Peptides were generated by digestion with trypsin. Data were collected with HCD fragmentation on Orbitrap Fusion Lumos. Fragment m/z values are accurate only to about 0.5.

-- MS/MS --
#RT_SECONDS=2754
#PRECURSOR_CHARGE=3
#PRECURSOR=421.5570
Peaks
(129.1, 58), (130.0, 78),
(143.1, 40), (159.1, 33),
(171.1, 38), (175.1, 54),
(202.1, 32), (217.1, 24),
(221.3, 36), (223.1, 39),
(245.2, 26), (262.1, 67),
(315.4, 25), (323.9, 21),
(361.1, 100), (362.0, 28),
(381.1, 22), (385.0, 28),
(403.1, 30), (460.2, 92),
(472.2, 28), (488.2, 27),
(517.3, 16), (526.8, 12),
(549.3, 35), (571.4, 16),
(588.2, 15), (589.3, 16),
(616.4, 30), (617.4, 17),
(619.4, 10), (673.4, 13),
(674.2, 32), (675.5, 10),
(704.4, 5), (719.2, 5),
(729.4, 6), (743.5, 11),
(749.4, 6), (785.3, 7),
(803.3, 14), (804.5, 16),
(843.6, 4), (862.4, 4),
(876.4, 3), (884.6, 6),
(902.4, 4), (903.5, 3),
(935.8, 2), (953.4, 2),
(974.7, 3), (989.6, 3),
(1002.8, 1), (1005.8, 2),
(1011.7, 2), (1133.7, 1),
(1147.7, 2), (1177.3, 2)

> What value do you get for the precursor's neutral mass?
That works out to 1261.649 Da: (m/z − 1.00728) × 3.

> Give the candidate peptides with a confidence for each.
KLMDWEVVSR (confidence 99%)

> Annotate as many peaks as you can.
* 361.1 = y3
* 460.2 = y4
* 262.1 = y2
* 175.1 = y1
* 159.1 = imm W
* 674.2 = b5
* 362.0 = y3+i
* 488.2 = b4
* 589.3 = y5
* 803.3 = b6
* 785.3 = b6-18
* 902.4 = b7

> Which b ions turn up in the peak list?
b4, b5, b6 and b7.

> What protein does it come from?
Tyrosine-protein phosphatase non-receptor type 4 (Ptpn4, Q9WU22), residues 366 to 375.